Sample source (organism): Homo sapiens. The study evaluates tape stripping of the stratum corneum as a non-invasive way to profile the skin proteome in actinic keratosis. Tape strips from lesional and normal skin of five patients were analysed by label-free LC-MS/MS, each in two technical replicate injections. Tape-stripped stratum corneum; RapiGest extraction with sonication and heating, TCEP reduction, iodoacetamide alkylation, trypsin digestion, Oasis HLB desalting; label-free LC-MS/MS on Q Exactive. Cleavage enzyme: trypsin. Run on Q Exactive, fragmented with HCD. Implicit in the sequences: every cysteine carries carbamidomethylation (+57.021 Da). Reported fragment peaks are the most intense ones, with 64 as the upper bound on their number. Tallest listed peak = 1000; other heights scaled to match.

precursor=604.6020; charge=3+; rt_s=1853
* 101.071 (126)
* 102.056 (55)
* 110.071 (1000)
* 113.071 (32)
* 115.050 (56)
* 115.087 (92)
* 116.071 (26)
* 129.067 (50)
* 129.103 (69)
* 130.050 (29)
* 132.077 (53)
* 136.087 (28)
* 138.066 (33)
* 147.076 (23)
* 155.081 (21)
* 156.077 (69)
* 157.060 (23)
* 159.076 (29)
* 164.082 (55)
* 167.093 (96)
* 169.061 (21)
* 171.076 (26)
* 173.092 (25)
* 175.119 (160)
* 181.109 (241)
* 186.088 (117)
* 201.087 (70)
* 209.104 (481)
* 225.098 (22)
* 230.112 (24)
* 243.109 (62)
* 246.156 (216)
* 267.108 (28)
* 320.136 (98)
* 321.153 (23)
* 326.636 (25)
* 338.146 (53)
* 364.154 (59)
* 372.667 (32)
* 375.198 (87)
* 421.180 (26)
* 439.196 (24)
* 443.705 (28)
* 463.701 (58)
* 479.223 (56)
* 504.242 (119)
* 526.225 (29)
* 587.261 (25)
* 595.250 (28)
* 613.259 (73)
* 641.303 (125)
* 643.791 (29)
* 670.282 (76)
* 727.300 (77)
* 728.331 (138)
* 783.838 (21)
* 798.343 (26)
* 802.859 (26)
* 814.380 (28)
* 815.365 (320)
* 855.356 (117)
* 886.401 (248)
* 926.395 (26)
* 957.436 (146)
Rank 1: HAETSSGGQAASSHEQ[+0.9840]AR
Assignment confidence: very high
Modifications: deamidation on Q16
Chemical formula: C70H110N26O31
Mass error: +0.6 ppm
Share of listed intensity explained: 85%
Backbone bonds with an ion: 16 of 17
Organism: Homo sapiens
Observed mass: 1810.784 Da
Residues whose order the peaks leave open: H1-A2
Ions assigned:
y(1) +R: 175.119
y(2) +A: 246.156
y(3) +Q[+0.9840]: 375.198
y(4) +E: 504.242
y(5) +H: 641.303
y(5)++: 321.153
y(6) +S: 728.331
y(7) +S: 815.365
y(8) +A: 886.401
y(8)++: 443.705
y(9) +A: 957.436
y(9)++: 479.223
y(13)++: 643.791
b(2) +HA: 209.104
b(3) +E: 338.146
b(4) +T: 439.196
b(5) +S: 526.225
b(6) +S: 613.259
b(7) +G: 670.282
b(8) +G: 727.300
b(8)++: 364.154
b(9) +Q: 855.356
b(10) +A: 926.395
b(10)++: 463.701
y(7)-NH3: 798.343
b(3)-H2O: 320.136
b(4)-H2O: 421.180
b(6)-H2O: 595.250
b(7)-H2O++: 326.636
a(2): 181.109
internal GG: 115.050
internal AS: 159.076
internal AE-CO: 173.092
internal GQ: 186.088
internal AE: 201.087
internal SH: 225.098
internal AAS: 230.112
internal GGQ: 243.109
internal HE: 267.108
immonium Q: 101.071
immonium E: 102.056
immonium H: 110.071